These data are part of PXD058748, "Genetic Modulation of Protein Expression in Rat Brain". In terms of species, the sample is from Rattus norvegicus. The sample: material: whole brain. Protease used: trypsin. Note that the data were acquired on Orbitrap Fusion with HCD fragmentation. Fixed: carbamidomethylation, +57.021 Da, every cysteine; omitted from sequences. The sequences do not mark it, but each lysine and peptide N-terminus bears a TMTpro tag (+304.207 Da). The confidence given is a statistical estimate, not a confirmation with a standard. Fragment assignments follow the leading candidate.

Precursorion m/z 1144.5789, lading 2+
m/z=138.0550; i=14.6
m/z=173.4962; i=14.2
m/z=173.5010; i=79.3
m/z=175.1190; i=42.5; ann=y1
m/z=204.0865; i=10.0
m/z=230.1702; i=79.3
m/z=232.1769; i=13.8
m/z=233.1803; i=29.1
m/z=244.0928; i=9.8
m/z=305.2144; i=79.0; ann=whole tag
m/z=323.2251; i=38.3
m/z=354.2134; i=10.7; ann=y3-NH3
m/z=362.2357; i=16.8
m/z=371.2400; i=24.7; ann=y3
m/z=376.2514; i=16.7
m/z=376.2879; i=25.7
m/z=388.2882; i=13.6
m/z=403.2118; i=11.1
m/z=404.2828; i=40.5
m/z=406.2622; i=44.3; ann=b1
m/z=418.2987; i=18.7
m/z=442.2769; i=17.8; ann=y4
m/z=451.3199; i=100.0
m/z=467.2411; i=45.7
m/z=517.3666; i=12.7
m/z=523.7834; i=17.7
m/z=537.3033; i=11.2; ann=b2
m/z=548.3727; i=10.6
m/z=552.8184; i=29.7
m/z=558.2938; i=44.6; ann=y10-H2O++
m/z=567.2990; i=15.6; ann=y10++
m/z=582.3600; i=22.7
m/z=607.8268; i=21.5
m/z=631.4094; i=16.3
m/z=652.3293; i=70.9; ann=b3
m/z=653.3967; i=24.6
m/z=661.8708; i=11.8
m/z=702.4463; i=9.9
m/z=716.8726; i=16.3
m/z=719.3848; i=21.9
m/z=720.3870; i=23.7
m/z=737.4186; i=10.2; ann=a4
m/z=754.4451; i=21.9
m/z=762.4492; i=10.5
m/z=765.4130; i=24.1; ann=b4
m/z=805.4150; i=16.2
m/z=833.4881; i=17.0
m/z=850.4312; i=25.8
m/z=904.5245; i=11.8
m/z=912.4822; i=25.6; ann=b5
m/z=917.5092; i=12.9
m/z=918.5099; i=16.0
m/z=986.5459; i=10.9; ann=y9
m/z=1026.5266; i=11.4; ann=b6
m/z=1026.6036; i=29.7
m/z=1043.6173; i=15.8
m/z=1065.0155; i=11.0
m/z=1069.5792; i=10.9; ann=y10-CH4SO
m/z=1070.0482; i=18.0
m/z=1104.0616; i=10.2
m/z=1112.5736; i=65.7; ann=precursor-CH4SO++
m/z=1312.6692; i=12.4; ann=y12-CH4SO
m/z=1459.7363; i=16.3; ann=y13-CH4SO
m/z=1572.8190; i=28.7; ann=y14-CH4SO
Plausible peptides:
1. TMDIFNEM(ox)QMSVVAPVR, fairly confident, 95%
Modifications: oxidation on M8 | Formula: C92[13C]7H163N23[15N]2O30S3 | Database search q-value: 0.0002 | From protein: Reticulon-4 (Rtn4, Q9JK11) | Location: 347-363 | Neutral mass: 2287.143 Da